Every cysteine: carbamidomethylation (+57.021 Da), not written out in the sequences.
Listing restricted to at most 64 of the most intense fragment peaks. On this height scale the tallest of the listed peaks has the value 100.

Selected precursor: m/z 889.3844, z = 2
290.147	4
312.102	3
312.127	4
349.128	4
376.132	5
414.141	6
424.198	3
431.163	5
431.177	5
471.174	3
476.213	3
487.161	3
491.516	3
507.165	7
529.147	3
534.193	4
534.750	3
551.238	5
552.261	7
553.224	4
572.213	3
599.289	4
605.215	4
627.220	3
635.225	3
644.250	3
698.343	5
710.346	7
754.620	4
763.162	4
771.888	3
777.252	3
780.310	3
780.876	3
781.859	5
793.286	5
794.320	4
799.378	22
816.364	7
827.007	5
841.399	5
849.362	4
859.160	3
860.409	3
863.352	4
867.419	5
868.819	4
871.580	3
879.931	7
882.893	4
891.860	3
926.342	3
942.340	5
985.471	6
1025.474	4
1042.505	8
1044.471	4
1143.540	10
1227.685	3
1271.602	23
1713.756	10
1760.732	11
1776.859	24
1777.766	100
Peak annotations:
290.147	y(2)
799.378	y(6)
985.471	y(8)
1042.505	y(9)
1143.540	y(10)
1271.602	y(12)
376.132	b(4)
507.165	b(5)
635.225	b(7)
793.286	b(9)
1025.474	y(9)-NH3
599.289	y(11)-NH3^2
312.127	b(4)-CH4SO
1777.766	precursor
First choice: M[Oxidation]GGNMGATGSVTFNFDR - moderate or MGGNM[Oxidation]GATGSVTFNFDR - very weak
Same sequence; the site is what is uncertain.
Source protein: Probable transcriptional regulatory protein CCNA_03352 (CCNA_03352, B8H462)
Protein positions: 119-135
Observed mass: 1776.754 Da

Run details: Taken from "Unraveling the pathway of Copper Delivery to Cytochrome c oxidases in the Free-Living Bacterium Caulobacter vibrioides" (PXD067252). The sample under study is from Caulobacter vibrioides NA1000. Sample details: strain: NA1000; material: whole cells. Proteins were proteolysed with trypsin. Run on timsTOF Pro.